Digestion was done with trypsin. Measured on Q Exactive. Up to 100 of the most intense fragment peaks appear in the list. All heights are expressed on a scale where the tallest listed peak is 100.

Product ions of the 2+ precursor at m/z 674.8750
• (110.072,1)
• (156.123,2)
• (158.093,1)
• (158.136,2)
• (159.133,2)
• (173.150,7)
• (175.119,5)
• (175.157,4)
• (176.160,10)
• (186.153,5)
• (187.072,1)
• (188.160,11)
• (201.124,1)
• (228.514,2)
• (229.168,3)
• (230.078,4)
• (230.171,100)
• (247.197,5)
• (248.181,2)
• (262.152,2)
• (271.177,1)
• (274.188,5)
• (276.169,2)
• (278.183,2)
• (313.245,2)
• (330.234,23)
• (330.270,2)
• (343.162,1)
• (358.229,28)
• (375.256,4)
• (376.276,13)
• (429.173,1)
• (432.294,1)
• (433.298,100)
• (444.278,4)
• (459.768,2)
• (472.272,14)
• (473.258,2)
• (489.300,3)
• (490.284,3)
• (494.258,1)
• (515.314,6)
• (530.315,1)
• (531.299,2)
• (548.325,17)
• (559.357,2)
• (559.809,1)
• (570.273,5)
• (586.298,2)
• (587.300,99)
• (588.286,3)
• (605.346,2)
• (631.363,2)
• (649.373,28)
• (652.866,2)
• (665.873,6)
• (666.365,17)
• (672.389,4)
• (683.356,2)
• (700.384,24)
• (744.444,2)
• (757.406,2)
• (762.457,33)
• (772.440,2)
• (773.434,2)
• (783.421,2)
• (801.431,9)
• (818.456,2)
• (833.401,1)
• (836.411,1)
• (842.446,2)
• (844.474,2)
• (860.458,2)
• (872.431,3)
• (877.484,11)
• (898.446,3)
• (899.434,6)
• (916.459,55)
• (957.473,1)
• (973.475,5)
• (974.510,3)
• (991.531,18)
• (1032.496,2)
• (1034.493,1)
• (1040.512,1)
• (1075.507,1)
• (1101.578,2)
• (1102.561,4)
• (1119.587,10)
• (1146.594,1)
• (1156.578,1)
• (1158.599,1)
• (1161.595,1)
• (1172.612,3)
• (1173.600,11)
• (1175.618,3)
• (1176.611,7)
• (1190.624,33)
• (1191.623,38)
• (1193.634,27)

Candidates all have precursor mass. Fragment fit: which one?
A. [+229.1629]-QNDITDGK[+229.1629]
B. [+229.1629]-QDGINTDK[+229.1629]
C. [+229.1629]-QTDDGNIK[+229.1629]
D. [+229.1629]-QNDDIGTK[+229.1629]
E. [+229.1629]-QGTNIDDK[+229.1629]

[+229.1629]-QNDITDGK[+229.1629] (A).

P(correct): 0.99
Assignments:
- 433.30: y(2)
- 230.17: whole tag
- 587.30: b(3)
- 916.46: b(6)
- 762.46: y(5)
- 358.23: b(1)
- 649.37: y(4)
- 700.38: b(4)
- 330.23: a(1)
- 991.53: y(7)
- 666.37: precursor-NH3²⁺
- 548.33: y(3)
- 472.27: b(2)
- 376.28: y(1)
- 877.48: y(6)
- 801.43: b(5)
- 899.43: b(6)-NH3
- 665.87: precursor-H2O²⁺
- 570.27: b(3)-NH3
- 973.48: b(7)
- 444.28: a(2)
- 672.39: a(4)
- 230.08: internal-ND
- 974.51: y(7)-NH3
- 898.45: b(6)-H2O
- 783.42: b(5)-H2O
- 860.46: y(6)-NH3
- 744.44: y(5)-H2O
- 631.36: y(4)-H2O
- 683.36: b(4)-NH3
- 531.30: y(3)-NH3
- 773.43: a(5)
- 530.32: y(3)-H2O
- 343.16: internal-NDI